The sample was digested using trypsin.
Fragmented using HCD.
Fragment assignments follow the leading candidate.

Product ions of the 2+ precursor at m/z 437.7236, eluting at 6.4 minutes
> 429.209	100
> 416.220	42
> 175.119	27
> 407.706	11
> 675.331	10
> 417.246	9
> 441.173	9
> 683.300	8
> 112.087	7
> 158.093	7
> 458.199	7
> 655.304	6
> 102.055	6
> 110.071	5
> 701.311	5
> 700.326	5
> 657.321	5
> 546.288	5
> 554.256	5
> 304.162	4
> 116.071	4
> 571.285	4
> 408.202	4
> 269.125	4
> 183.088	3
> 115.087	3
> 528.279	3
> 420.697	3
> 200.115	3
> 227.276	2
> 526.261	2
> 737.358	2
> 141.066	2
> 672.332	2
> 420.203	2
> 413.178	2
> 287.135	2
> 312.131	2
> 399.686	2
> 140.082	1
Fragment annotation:
175.119,y(1) +R
304.162,y(2) +E
417.246,y(3) +L
458.199,b(4)
571.285,b(5) +L
700.326,b(6) +E
158.093,y(1)-NH3
287.135,y(2)-NH3
269.125,b(2)-NH3
441.173,b(4)-NH3
554.256,b(5)-NH3
683.300,b(6)-NH3
102.055,a(1)
672.332,a(6)
429.209,precursor-NH3++
112.087,imm(R-NH3)
Call: ERGDLER (very low, 20%); alternatively REEGVER (very low, 5%)
More than one peptide fits the precursor and some of the fragments.